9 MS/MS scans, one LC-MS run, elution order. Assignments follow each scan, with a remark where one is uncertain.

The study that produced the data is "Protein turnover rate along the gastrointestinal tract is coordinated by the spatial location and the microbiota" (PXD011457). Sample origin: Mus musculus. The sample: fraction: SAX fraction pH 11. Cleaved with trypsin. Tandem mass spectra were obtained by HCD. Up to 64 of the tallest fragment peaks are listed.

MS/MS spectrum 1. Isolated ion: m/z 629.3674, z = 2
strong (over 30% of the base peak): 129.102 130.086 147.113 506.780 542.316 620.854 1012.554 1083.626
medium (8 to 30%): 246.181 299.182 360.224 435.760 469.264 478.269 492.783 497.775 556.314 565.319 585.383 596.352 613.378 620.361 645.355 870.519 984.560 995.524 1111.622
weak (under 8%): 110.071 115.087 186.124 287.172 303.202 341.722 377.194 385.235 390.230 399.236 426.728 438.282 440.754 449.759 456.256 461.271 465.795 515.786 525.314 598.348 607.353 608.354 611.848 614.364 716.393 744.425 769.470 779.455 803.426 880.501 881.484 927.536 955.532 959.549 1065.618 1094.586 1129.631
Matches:
1. AARK[Dimethyl]SAPSTGGVK (prob. 90%)
PTMs: dimethylation on K4 | Calculated mass: 1256.7201 Da
Annotation: 115.087 (a2), 129.102 (y1-H2O), 130.086 (y1-NH3), 147.113 (y1), 246.181 (y2), 299.182 (b3), 303.202 (y3), 360.224 (y4), 390.230 (b8-H2O²⁺), 399.236 (b8²⁺), 438.282 (b4-NH3), 440.754 (b9-H2O²⁺), 449.759 (b9²⁺), 461.271 (y5), 469.264 (b10-H2O²⁺), 478.269 (b10²⁺), 497.775 (b11-H2O²⁺), 506.780 (b11²⁺), 525.314 (b5-NH3), 556.314 (b12²⁺), 585.383 (a6), 596.352 (b6-NH3), 613.378 (b6), 620.361 (parent-H2O²⁺), 620.854 (parent-NH3²⁺), 645.355 (y7), 716.393 (y8), 779.455 (b8-H2O), 803.426 (y9), 880.501 (b9-H2O), 881.484 (b9-NH3), 927.536 (a10), 955.532 (b10), 959.549 (y10), 984.560 (a11), 995.524 (b11-NH3), 1012.554 (b11), 1083.626 (a12), 1094.586 (b12-NH3), 1111.622 (b12)

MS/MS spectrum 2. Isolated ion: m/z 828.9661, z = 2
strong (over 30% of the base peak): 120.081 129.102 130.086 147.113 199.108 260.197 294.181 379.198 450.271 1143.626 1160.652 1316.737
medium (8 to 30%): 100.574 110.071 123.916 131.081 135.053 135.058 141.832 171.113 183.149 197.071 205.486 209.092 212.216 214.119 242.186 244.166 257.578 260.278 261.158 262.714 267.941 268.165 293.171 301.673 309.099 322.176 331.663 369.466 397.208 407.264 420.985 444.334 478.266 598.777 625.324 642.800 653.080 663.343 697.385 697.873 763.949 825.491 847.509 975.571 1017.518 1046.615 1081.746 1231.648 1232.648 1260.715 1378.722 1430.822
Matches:
1. EPLGVNAQGRQVFLK at M+1 (prob. 99%)
PTMs: none | Calculated mass: 1654.9155 Da
Annotation: 120.081 (imm. F), 129.102 (y1-H2O), 130.086 (y1-NH3), 147.113 (y1), 171.113 (int LG), 199.108 (a2), 209.092 (b2-H2O), 214.119 (int VN), 242.186 (y2-H2O), 260.197 (y2), 261.158 (int FL), 268.165 (int PLG), 322.176 (b3-H2O), 379.198 (b4-H2O), 397.208 (b4), 407.264 (y3), 478.266 (b5-H2O), 663.343 (b7-H2O), 763.949 (y14²⁺), 847.509 (y7), 975.571 (y8), 1046.615 (y9), 1143.626 (y10-NH3), 1160.652 (y10), 1231.648 (b12-H2O), 1232.648 (b12-NH3), 1316.737 (y12), 1378.722 (b13-H2O)

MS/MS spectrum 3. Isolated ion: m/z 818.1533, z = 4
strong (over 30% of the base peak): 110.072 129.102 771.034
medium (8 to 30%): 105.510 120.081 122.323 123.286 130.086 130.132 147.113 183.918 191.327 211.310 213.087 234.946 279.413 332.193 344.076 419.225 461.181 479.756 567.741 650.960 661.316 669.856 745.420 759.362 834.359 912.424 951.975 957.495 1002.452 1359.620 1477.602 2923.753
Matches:
1. SREESSGTPAHQLNLRGC[Carbamidomethyl]EVTPDVNISGQK at M+3 (prob. 90%)
PTMs: carbamidomethylation on C18 | Calculated mass: 3265.5746 Da
Annotation: 110.072 (imm. H), 129.102 (y1-H2O), 130.086 (y1-NH3), 147.113 (y1), 213.087 (int PD), 332.193 (y3), 419.225 (y4), 745.420 (y7), 834.359 (b8), 912.424 (b25³⁺), 957.495 (y9), 1002.452 (b10), 1359.620 (b25-NH3²⁺)

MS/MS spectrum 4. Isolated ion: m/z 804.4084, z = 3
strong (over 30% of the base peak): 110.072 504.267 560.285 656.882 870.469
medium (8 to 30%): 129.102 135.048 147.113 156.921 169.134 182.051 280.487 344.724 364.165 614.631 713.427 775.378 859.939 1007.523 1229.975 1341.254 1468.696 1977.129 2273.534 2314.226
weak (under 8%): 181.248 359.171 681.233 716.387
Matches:
1. VTDRVGIEHIGETEVTNPVGC[Carbamidomethyl]K at M+1 (prob. 90%)
PTMs: carbamidomethylation on C21 | Calculated mass: 2409.1958 Da
Annotation: 110.072 (imm. H), 129.102 (y1-H2O), 147.113 (y1), 364.165 (y3), 504.267 (b9²⁺), 560.285 (y5), 775.378 (y7), 859.939 (b16-H2O²⁺), 870.469 (b8), 1007.523 (b9)

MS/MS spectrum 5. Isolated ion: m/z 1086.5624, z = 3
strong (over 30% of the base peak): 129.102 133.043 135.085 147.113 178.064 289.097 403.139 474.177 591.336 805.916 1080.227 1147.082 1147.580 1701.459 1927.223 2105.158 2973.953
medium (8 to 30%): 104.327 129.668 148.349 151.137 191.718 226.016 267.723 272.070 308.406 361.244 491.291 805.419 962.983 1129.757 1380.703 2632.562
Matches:
1. C[Carbamidomethyl]QNALQQVVARQGRPVVIC[Carbamidomethyl]DKEDTETIK at M+2 (prob. 90%)
PTMs: carbamidomethylation on C1 and carbamidomethylation on C19 | Calculated mass: 3254.6500 Da
Annotation: 129.102 (y1-H2O), 133.043 (a1), 147.113 (y1), 272.070 (b2-NH3), 289.097 (b2), 361.244 (y3), 403.139 (b3), 474.177 (b4), 591.336 (y5), 805.419 (b14²⁺), 805.916 (b14²⁺ isotope), 1147.082 (b20²⁺), 1147.580 (b20²⁺ isotope)

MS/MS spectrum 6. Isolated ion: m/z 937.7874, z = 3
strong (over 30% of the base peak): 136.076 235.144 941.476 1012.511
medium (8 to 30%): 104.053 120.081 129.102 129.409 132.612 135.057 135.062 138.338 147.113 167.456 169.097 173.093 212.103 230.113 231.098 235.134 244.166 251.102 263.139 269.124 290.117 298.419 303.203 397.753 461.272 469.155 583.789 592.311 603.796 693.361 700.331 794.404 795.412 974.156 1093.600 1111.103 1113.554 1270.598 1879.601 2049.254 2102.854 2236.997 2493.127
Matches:
1. VYSTNGLTTQTMGASGQTAFTTMGTGVK at M+1 (prob. 90%)
PTMs: none | Calculated mass: 2809.3262 Da
Annotation: 104.053 (imm. M), 120.081 (imm. F), 129.102 (y1-H2O), 136.076 (imm. Y), 147.113 (y1), 173.093 (int TA), 212.103 (int TQ-H2O), 230.113 (int TQ), 235.144 (a2), 251.102 (int YS), 263.139 (b2), 290.117 (int TMG), 303.203 (y3), 461.272 (y5), 592.311 (y6), 693.361 (y7), 794.404 (y8), 795.412 (y8 isotope), 941.476 (y9), 1012.511 (y10), 1113.554 (y11)

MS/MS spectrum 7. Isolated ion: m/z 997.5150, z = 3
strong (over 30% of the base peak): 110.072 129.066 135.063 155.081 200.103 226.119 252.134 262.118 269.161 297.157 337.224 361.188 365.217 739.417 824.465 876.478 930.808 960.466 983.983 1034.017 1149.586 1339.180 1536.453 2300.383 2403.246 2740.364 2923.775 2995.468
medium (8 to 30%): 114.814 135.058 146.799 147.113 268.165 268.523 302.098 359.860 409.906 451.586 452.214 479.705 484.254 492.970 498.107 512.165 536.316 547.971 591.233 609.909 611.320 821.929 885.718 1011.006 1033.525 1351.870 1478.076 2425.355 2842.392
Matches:
1. AGAPPGLFNVVQGGAATGQFLC[Carbamidomethyl]HHREVAK at M+1 (prob. 90%)
PTMs: carbamidomethylation on C22 | Calculated mass: 2988.5141 Da
Annotation: 110.072 (imm. H), 129.066 (b2), 147.113 (y1), 200.103 (b3), 226.119 (int GAP), 252.134 (int PPG), 268.165 (int PGL), 269.161 (a4), 297.157 (b4), 361.188 (int FNV), 365.217 (int PPGL), 739.417 (y6), 876.478 (y7), 930.808 (y26³⁺), 983.983 (y18²⁺), 1033.525 (y19²⁺), 1149.586 (y9)

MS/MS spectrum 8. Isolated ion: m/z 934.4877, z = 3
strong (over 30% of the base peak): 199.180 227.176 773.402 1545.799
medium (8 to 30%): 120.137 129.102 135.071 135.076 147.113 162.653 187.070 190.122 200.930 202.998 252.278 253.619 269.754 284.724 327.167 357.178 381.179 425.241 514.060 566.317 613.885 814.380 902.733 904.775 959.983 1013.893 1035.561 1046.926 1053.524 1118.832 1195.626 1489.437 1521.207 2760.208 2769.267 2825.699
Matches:
1. ILLENLGEASSQPSPTQYAQEAARVK at M+1 (prob. 60%)
2. another sequence or form (prob. 40%)
Annotation: 129.102 (y1-H2O), 147.113 (y1), 199.180 (a2), 227.176 (b2), 327.167 (int PTQ), 357.178 (int LEN), 566.317 (b5-NH3), 773.402 (y14²⁺), 959.983 (y18²⁺), 1035.561 (y9), 1545.799 (y14)

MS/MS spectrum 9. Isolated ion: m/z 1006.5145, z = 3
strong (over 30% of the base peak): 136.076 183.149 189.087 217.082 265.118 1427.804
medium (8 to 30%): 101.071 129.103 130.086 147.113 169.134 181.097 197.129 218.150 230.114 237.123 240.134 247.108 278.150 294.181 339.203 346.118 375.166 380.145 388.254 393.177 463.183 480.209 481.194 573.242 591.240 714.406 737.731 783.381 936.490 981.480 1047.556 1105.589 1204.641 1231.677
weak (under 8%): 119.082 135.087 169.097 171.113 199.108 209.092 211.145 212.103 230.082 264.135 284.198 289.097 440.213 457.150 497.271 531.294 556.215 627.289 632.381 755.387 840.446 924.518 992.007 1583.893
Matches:
1. SEYTQPTPIQC[Carbamidomethyl]QGVPVALSGRDMIGIAK at M+1 (prob. 99%)
PTMs: carbamidomethylation on C11 | Calculated mass: 3015.5158 Da
Annotation: 101.071 (imm. Q), 129.103 (y1-H2O), 130.086 (y1-NH3), 136.076 (imm. Y), 147.113 (y1), 169.134 (int VP-CO), 171.113 (int VA), 181.097 (int PT-H2O), 183.149 (int PI-CO), 189.087 (a2), 197.129 (int VP), 199.108 (int PT), 211.145 (int PI), 212.103 (int TQ-H2O), 217.082 (b2), 218.150 (y2), 230.114 (int TQ), 237.123 (int YT-CO), 247.108 (int YT-H2O), 265.118 (int YT), 284.198 (int VAL), 289.097 (int QC[Carbamidomethyl]), 339.203 (int PIQ), 346.118 (int C[Carbamidomethyl]QG), 375.166 (int YTQ-H2O), 380.145 (b3), 388.254 (y4), 393.177 (int YTQ), 463.183 (b4-H2O), 481.194 (b4), 591.240 (b5-H2O), 627.289 (int PIQC[Carbamidomethyl]Q), 632.381 (y6), 714.406 (y14²⁺), 936.490 (y18²⁺), 992.007 (y19-NH3²⁺), 1047.556 (y10), 1105.589 (y21²⁺), 1204.641 (y23²⁺), 1231.677 (y12), 1427.804 (y14), 1583.893 (y16)